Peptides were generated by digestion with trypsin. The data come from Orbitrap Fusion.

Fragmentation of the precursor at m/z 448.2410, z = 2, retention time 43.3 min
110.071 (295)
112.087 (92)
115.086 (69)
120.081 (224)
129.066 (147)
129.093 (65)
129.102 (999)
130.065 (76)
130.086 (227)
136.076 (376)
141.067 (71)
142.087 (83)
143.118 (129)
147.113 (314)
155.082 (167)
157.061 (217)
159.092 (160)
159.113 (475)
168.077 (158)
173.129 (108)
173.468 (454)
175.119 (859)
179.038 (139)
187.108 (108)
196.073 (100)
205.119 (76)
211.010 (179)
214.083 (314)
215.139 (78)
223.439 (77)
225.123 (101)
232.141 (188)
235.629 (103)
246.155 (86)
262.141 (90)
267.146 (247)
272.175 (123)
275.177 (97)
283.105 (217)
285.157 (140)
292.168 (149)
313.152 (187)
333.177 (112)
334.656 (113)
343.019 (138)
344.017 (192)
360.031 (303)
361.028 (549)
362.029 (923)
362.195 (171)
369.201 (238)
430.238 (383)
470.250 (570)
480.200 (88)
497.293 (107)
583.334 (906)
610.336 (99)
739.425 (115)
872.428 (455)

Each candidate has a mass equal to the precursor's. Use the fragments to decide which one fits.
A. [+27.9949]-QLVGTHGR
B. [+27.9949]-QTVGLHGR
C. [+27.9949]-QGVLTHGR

C, which is [+27.9949]-QGVLTHGR. Matched b and y fragment ions: 7 for A, 5 for B and 11 for C.

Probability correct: 90%
Annotated peaks: y1 175.12; y2 232.14; y3 369.20; y4 470.25; y4++ 235.63; y5 583.33; y5++ 292.17; y7 739.43; b1 157.06; b2 214.08; b3 313.15; b2-H2O 196.07; a1 129.07; a3 285.16; imm H 110.07; imm R-NH3 112.09